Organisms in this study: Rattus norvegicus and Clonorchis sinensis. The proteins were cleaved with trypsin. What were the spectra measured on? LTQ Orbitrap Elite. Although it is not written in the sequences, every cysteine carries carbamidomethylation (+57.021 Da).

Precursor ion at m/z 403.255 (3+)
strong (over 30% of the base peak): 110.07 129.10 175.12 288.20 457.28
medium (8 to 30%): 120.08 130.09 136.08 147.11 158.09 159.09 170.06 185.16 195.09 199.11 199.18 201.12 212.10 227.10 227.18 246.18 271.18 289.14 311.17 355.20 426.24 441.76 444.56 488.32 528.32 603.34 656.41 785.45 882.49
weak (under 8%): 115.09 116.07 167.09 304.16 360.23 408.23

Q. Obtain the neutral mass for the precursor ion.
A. 1206.743 Da, i.e. (m/z − 1.00728) × 3.

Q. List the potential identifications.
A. ILVPEKAPNVK - 0.99

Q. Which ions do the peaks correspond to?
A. 129.10: y1-H2O | 130.09: y1-NH3 | 147.11: y1 | 199.18: a2 | 227.18: b2 | 246.18: y2 | 311.17: internal-PNV | 355.20: internal-PEK | 360.23: y3 | 426.24: internal-PEKA | 441.76: y8 2+ | 457.28: y4 | 528.32: y5 | 656.41: y6 | 785.45: y7

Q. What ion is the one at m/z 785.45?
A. The ion y7 gives the peak at m/z 785.45; it corresponds to the last 7 residues (EKAPNVK), charge 1+.